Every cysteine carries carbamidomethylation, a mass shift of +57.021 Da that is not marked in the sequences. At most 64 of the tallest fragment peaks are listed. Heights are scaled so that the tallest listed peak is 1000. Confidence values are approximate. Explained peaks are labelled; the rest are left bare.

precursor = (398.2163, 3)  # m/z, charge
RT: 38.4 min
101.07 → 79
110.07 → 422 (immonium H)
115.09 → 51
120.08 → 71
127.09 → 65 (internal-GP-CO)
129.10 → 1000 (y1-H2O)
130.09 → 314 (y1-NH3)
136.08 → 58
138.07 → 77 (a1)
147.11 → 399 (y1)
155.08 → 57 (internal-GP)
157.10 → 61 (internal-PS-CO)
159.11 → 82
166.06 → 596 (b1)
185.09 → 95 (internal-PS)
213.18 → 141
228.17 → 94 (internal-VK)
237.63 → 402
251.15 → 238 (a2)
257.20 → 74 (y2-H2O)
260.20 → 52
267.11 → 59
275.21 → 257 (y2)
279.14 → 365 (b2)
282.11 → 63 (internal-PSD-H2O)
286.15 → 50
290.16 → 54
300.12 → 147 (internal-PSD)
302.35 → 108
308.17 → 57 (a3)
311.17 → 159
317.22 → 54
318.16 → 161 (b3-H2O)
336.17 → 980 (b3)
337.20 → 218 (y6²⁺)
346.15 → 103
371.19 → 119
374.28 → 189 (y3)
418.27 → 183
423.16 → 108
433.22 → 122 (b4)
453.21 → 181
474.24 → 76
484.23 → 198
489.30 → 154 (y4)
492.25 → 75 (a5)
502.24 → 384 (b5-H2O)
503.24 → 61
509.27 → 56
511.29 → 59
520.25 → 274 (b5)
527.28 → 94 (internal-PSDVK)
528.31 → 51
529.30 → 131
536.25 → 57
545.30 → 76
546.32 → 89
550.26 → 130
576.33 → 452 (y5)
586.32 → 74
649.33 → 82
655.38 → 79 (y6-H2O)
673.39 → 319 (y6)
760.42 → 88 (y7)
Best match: [Formyl]-HLGPSPSDVKK
Reliability: fairly high, 85%
Lower-ranked matches: none of these - very low, 15%
Modified residues: formylation on the N-terminus
Matched intensity: 71%
Cleavages seen: 10 of 10
Protein: Glycine dehydrogenase (decarboxylating), mitochondrial (GCV2, P49095)
Observed mass: 1191.627 Da

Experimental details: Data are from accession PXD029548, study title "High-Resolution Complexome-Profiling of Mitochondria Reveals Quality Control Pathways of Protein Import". The sample was prepared from Saccharomyces cerevisiae. Sample conditions: material: isolated mitochondria; extract: digitonin-solubilised protein complexes, blue native gel slice; fraction: gel slice 113. The protease used was trypsin. Mass spectrometer: Orbitrap Exploris 480.